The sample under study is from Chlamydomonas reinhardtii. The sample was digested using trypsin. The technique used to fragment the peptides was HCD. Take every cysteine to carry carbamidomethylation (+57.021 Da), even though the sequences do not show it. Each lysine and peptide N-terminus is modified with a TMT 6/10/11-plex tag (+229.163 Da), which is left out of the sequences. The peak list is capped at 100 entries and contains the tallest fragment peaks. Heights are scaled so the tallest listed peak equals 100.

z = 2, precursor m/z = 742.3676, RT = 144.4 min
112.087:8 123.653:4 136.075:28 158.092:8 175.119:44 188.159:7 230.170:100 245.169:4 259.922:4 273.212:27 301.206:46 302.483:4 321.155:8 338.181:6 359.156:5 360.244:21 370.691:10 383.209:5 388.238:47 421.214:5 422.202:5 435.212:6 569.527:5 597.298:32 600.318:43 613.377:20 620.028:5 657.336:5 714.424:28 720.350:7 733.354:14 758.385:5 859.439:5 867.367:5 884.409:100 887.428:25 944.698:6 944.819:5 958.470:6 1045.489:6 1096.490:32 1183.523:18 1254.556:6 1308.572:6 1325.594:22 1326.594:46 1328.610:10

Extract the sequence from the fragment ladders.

Precursor m/z 742.3676 at 2+ works out to 1482.721 Da neutral mass.

From a start of water plus a proton (19.018), the y ions read from the C-terminal end:
y1 175.119: +156.101 = R
y2 338.181: +163.062 = Y
y? 597.298: +259.117 = a gap that could be C(+57.02) + V, or M + Q
y? 884.409: +287.111 = a gap that could be T + W
y? 1096.490: +212.081 = a gap that could be D + P
y? 1183.523: +87.033 = S
What is left from the last y ion to MH+: 300.20 = A with the terminal +229.16

b series, read from the N-terminus, starting from a proton (1.007):
b1 301.206: +300.199 = A with the terminal +229.16
b2 388.238: +87.032 = S
b4 600.318: +212.080 = a gap that could be D + P
b5 657.336: +57.018 = G
b6 758.385: +101.049 = T
b7 887.428: +129.043 = E
b8 958.470: +71.042 = A
b9 1045.489: +87.019 = S
Last b ion to whole peptide (MH+, less water): 420.23 = residues not identified by this step

Between the cleavages of b 1045.489 and y 338.181, by the precursor mass: 101.07 = T

Together the steps give AS(212.080 Da)GTEASTYR, with each open stretch written as its mass.

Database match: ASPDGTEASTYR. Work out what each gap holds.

PD weighs 212.080, for the gap of 212.080.
The whole peptide comes to 1482.715 Da, against 1482.721 measured.

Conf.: 99%
Annotation:
  230.170 whole tag
  884.409 y8
  388.238 b2
  301.206 b1
  175.119 y1
  600.318 b4
  597.298 y5
  1096.490 y10
  136.075 Y immonium
  273.212 a1
  887.428 b7
  360.244 a2
  1183.523 y11
  733.354 precursor-H2O++
  321.155 y2-NH3
  158.092 y1-NH3
  112.087 R-NH3 immonium
  958.470 b8
  338.181 y2
  1045.489 b9
  859.439 a7
  758.385 b6
  422.202 y3-NH3
  421.214 y3-H2O
  359.156 internal GTEA
  657.336 b5